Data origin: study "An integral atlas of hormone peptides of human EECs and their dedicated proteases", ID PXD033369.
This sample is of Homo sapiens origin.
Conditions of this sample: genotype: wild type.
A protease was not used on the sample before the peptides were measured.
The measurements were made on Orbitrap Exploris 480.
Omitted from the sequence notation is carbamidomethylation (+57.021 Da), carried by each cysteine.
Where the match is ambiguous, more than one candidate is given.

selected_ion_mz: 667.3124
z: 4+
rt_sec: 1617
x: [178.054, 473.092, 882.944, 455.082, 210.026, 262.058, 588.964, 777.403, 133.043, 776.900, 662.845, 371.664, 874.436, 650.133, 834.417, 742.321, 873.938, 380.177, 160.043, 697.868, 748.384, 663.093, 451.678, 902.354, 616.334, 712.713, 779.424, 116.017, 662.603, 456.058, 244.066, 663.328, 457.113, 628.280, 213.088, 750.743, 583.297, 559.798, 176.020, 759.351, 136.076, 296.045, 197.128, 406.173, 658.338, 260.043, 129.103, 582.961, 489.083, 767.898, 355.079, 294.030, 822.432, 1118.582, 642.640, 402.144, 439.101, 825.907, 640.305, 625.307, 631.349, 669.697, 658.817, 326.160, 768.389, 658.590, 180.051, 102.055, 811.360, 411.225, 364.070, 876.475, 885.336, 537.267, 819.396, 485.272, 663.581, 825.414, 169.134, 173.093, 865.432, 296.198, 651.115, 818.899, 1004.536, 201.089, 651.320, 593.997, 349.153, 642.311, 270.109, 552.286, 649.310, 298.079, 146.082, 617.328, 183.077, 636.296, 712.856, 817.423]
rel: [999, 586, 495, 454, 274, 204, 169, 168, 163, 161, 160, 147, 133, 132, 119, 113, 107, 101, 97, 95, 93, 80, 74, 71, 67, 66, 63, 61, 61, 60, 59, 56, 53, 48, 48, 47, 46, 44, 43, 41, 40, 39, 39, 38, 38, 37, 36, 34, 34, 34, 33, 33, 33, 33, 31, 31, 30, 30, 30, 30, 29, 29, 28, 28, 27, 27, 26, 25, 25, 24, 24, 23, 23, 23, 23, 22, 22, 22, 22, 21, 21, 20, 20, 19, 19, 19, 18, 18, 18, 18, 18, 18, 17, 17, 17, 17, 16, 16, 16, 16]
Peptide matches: {"VPVDGCNCPDGTYLNQKGECVRK": "secure"}
Calculated mass: 2665.2047 Da
Precursor error: +5.9 ppm
Matched intensity: 33%
Backbone bonds with an ion: 14 of 22
Protein match: Mucin-6 (MUC6, Q6W4X9)
Protein's organism: Homo sapiens
Precursor neutral mass: 2665.220 Da
Labelled peaks: 748.384 is y6, 876.475 is y7, 1004.536 is y8, 1118.582 is y9, 559.798 is y9^2, 616.334 is y10^2, 697.868 is y11^2, 776.900 is y13^2, 834.417 is y14^2, 882.944 is y15^2, 588.964 is y15^3, 642.311 is y16^3, 197.128 is b2, 296.198 is b3, 411.225 is b4, 628.280 is b6, 742.321 is b7, 902.354 is b8, 129.103 is y1-H2O, 767.898 is y13-H2O^2, 768.389 is y13-NH3^2, 825.414 is y14-H2O^2, 825.907 is y14-NH3^2, 873.938 is y15-H2O^2, 874.436 is y15-NH3^2, 885.336 is b8-NH3, 169.134 is a2, 270.109 is internal PDG, 102.055 is imm. E, 133.043 is imm. C(cam), 136.076 is imm. Y, 642.640 is y16^3+i, 777.403 is y13^2+i